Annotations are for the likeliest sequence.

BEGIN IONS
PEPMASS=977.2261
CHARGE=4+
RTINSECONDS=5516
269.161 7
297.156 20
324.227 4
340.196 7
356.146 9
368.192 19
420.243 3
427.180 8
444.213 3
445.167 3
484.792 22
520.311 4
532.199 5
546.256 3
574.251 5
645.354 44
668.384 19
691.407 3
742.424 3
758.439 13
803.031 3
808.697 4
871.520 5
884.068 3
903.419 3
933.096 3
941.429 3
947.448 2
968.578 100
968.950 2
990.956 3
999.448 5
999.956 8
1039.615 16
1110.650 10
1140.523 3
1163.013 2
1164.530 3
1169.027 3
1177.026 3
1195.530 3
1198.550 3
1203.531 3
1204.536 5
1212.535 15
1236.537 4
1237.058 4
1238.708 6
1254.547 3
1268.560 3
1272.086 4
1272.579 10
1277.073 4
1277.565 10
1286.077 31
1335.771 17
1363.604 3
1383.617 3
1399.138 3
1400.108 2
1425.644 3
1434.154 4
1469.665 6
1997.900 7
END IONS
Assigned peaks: y4 420.243; y6 645.354; y7 758.439; y8 871.520; y9 968.578; y9^2+ 484.792; y10 1039.615; y10^2+ 520.311; y11 1110.650; y13 1238.708; y14 1335.771; y14^2+ 668.384; b4 445.167; b5 532.199; b13 1383.617; b18 1997.900; b18^2+ 999.448; b21^2+ 1177.026; b22^2+ 1212.535; b22^3+ 808.697; b23^2+ 1286.077; b27^2+ 1434.154; b28^2+ 1469.665; b22-H2O^2+ 1203.531; b23-H2O^2+ 1277.073; b23-NH3^2+ 1277.565; b27-NH3^2+ 1425.644; internal-PGAA 297.156; internal-PLL 324.227; internal-PEE 356.146; internal-PGAAA 368.192; internal-PEEA 427.180; internal-PEEAF 574.251; b18^2+ isotope 999.956
Top hit: SENNSSNSDIVHVEKEEVPEEAFPGAAAPLLPQTTAK [0.90]
Modified residues: none
Molecular formula: C168H265N45O62
Theoretical neutral mass: 3904.8967 Da
Explained intensity: 80%
Bonds covered: 15 of 36
Order not fixed by the main ion series: S1-N4, S6-V13, E14-V18, P19-E21, G25-A26, P32-Q33, T34-K37

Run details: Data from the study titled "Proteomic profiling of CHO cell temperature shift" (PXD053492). Sample organism: Cricetulus griseus. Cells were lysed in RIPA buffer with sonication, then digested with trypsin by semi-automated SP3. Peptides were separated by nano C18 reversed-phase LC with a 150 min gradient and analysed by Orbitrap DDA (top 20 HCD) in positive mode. The sample: strain: CHO-K1 (monoclonal antibody producing); material: cells; medium: SFM-II; treatment: 37 °C (no shift). Proteolysis was carried out with trypsin. Run on Orbitrap Eclipse, fragmented with HCD.